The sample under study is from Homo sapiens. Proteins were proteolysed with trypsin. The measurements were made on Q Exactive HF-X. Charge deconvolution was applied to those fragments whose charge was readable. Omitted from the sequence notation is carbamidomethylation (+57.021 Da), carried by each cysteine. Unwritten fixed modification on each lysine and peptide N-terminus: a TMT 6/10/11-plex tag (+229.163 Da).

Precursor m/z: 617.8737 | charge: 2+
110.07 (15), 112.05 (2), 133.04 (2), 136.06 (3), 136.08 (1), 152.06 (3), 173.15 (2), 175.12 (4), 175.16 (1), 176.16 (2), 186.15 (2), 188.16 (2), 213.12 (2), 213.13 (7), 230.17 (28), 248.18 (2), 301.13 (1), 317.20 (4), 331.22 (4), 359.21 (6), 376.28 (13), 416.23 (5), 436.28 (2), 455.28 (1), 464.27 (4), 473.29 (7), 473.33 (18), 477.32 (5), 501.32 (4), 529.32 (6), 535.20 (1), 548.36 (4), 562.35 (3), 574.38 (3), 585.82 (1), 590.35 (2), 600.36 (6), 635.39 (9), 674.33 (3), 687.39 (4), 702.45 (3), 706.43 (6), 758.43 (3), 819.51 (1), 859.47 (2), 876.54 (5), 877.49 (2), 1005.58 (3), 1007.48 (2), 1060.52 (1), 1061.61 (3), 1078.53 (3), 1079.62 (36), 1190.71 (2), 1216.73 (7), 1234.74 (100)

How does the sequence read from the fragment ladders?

With a charge of 2+, the precursor at m/z 617.8737 amounts to 1233.733 Da as a neutral molecule.

Reading the y ions from the C-terminus, with water plus a proton (19.018) as the start:
y1 376.28: +357.26 = K(+229.16)
y2 477.32: +101.04 = T
y3 548.36: +71.04 = A
y4 635.39: +87.03 = S
y5 706.43: +71.04 = A
y6 819.51: +113.08 = L/I
y7 876.54: +57.03 = G
Going from the last y ion to the whole peptide (MH+): 358.20 = E with the terminal +229.16

b-ion ladder, read starting at the N-terminus, from a single proton (1.007):
b1 359.21: +358.20 = E with the terminal +229.16
b2 416.23: +57.02 = G
b3 529.32: +113.09 = L/I
b4 600.36: +71.04 = A
b5 687.39: +87.03 = S
b6 758.43: +71.04 = A
b7 859.47: +101.04 = T
Last b -> MH+ - H2O (whole peptide): 357.26 = K(+229.16)

The peptide that matches is EGLASATK, with a calculated mass of 1233.733 Da. The ladders do not distinguish L from I.

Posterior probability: 99%
Annotated peaks: y1 376.28, y2 477.32, y3 548.36, y4 635.39, y5 706.43, y6 819.51, y7 876.54, b1 359.21, b2 416.23, b3 529.32, b4 600.36, b5 687.39, b6 758.43, b7 859.47, a1 331.22, a3 501.32, parent 1234.74, intact tag 230.17